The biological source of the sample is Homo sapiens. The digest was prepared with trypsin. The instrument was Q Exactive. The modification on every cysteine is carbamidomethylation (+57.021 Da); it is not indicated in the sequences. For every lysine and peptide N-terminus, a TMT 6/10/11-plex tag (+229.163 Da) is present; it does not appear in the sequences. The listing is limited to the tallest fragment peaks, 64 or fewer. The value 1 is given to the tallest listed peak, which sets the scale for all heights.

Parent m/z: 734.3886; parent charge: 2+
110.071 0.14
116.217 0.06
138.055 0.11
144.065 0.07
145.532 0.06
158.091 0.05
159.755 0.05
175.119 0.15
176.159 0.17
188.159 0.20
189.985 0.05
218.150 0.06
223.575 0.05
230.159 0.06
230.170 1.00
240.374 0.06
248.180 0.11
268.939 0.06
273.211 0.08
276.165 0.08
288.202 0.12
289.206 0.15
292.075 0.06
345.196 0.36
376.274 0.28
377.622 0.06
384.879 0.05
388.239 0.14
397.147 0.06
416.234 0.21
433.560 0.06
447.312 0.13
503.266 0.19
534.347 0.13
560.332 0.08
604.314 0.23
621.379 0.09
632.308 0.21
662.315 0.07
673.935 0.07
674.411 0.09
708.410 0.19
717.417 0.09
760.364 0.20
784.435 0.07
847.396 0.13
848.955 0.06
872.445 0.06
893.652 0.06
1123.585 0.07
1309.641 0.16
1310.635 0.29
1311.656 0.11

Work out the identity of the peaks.
376.27 (y1); 447.31 (y2); 534.35 (y3); 621.38 (y4); 708.41 (y5); 1123.59 (y9); 345.20 (b1); 416.23 (b2); 503.27 (b3); 632.31 (b4); 760.36 (b5); 847.40 (b6); 388.24 (a2); 604.31 (a4); 230.17 (cleaved tag)

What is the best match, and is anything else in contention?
{"DASEQSSSAK": "99%"}

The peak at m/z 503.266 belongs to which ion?
m/z 503.266, ion b3, the first 3 residues (DAS), charge 1+.